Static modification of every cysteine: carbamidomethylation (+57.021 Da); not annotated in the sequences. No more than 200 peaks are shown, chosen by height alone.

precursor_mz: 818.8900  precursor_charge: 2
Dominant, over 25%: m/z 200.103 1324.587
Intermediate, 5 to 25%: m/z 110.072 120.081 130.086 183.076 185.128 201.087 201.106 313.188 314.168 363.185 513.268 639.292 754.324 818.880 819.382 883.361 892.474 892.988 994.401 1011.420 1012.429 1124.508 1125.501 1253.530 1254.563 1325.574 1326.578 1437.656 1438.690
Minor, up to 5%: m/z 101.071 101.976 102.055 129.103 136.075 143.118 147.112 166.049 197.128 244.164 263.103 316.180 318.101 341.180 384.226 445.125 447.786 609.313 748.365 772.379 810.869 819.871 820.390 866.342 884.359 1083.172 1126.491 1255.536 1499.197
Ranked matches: {"AQIAELQEDFESEK": 0.99}
Formula: C70H109N17O28
Error: +1.6 ppm
Share of listed intensity explained: 72%
Backbone bonds with an ion: 10 of 13
Protein: Myosin-10 (MYH10, P35580)
Position in protein: 1118-1131
Species: Homo sapiens
Identified fragments:
Imm-Q: 101.071
Imm-E: 102.055
Imm-F: 120.081
y1-H2O: 129.103
y1-NH3: 130.086
y1: 147.112
b2-NH3: 183.076
int. IA: 185.128
b2: 200.103
int. AE: 201.087
b2 isotope: 201.106
int. DF: 263.103
b3: 313.188
int. IAE: 314.168
y3: 363.185
b4: 384.226
b5: 513.268
b6-NH3: 609.313
y5: 639.292
y6: 754.324
precursor 2+: 818.880
precursor 2+ isotope: 819.382
y7-NH3: 866.342
y7: 883.361
y7 isotope: 884.359
y8-NH3: 994.401
y8: 1011.420
y8 isotope: 1012.429
y9: 1124.508
y10: 1253.530
y11: 1324.587
y12: 1437.656

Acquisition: The sample originates from Homo sapiens. Sample conditions: method: Q Exactive, LC-MS/MS. MS2 fragmentation method: HCD.